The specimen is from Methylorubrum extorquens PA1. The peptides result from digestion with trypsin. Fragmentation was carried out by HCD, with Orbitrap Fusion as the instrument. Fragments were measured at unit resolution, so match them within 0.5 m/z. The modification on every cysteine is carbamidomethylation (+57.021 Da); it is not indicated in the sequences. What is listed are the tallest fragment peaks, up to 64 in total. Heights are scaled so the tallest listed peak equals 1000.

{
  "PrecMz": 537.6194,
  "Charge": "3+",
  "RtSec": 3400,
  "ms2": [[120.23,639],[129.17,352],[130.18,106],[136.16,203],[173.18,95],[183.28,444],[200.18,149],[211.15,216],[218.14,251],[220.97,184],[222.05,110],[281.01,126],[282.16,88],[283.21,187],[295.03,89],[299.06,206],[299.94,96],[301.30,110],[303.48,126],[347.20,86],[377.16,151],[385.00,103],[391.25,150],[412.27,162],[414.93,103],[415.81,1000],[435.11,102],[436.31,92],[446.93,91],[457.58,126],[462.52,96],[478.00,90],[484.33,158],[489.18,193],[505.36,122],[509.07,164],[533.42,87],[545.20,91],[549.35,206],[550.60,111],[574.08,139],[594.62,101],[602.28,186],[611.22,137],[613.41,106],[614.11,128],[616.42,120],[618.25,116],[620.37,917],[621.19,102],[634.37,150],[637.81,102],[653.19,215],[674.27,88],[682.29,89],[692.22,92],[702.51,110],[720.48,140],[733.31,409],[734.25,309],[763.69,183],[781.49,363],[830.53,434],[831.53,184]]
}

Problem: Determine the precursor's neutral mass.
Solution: Computed: 1609.836 Da. Method: (m/z − 1.00728) × 3.

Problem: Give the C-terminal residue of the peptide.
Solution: Lysine, K.

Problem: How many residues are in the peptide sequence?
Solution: Residues: 15.

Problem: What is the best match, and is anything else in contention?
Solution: AKYGLTFPLASDEAK (confidence 99%)

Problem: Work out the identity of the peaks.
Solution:
mz,ion
218.14,y2+
347.20,y3+
549.35,y5+
620.37,y6+
830.53,y8+
415.81,y8++
200.18,b2+
533.42,b5+
634.37,b6+
781.49,b7+
391.25,b7++
129.17,y1-H2O+
505.36,a5+
733.31,y7+ or b14++
120.23,Imm-F
136.16,Imm-Y
621.19,y6+ 13C
831.53,y8+ 13C

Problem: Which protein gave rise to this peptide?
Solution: thioredoxin-dependent peroxiredoxin (KEC54_16610, A0AAX3W9H2), residues 82 to 96 (shared; other genes: 1).

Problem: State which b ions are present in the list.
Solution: b2, b5, b6 and b7.

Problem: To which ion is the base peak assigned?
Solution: At m/z 415.81 the ion is y8++, which denotes the last 8 residues (PLASDEAK), charge 2+.